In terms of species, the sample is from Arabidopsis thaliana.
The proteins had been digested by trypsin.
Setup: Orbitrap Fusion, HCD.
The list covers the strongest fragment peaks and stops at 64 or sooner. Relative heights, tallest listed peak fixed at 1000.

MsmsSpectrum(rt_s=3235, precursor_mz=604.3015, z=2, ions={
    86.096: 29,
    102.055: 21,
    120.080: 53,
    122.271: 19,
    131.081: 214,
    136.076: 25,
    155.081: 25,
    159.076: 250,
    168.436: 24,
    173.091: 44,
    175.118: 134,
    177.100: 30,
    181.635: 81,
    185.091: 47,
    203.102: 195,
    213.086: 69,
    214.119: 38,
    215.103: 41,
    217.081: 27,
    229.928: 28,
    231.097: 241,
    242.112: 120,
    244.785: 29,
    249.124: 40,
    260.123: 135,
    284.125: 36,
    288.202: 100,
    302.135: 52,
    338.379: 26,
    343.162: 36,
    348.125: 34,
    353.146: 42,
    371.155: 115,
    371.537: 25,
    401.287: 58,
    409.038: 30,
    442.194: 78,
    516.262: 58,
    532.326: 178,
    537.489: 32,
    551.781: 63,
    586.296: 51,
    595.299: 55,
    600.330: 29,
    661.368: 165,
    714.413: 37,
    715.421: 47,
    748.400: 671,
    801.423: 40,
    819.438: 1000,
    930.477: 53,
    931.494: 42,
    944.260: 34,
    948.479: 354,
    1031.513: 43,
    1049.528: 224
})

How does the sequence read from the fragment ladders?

Converting the precursor at m/z 604.3015 (2+) to neutral mass gives 1206.588 Da.

y series | from C-terminus | start H2O + H+ (19.018):
y1 175.118: +156.100 = R
y2 288.202: +113.084 = L/I
y3 401.287: +113.085 = L/I
y4 532.326: +131.039 = M
y5 661.368: +129.042 = E
y6 748.400: +87.032 = S
y7 819.438: +71.038 = A
y8 948.479: +129.041 = E
y9 1049.528: +101.049 = T
Gap from the last y ion to MH+: 158.07 = a gap consistent with A + S, or G + T

b series | from N-terminus | start H+ (1.007):
b2 159.076: +158.069 = a gap consistent with A + S, or G + T
b3 260.123: +101.047 = T

Putting the steps together: (158.069 Da)TEASEMLLR. This is not a full sequence. L stands for leucine or isoleucine, which have the same mass.

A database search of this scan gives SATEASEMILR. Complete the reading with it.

SA weighs 158.069, for the gap of 158.069.
Its calculated mass is 1206.591 Da, and the precursor gives 1206.588.

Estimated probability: 99%
Ions assigned: 175.118 -> y1, 288.202 -> y2, 401.287 -> y3, 532.326 -> y4, 661.368 -> y5, 748.400 -> y6, 819.438 -> y7, 948.479 -> y8, 1049.528 -> y9, 159.076 -> b2, 260.123 -> b3, 801.423 -> y7-H2O, 930.477 -> y8-H2O, 1031.513 -> y9-H2O, 516.262 -> y9-H2O(2+), 551.781 -> y10-H2O(2+), 242.112 -> b3-H2O, 371.155 -> b4-H2O, 442.194 -> b5-H2O, 131.081 -> a2, 595.299 -> p-H2O(2+), 155.081 -> internal AT-H2O, 173.091 -> internal AT, 203.102 -> internal TE-CO, 213.086 -> internal TE-H2O, 217.081 -> internal SE, 231.097 -> internal TE, 284.125 -> internal ATE-H2O, 302.135 -> internal ATE, 86.096 -> Imm-L/I, 102.055 -> Imm-E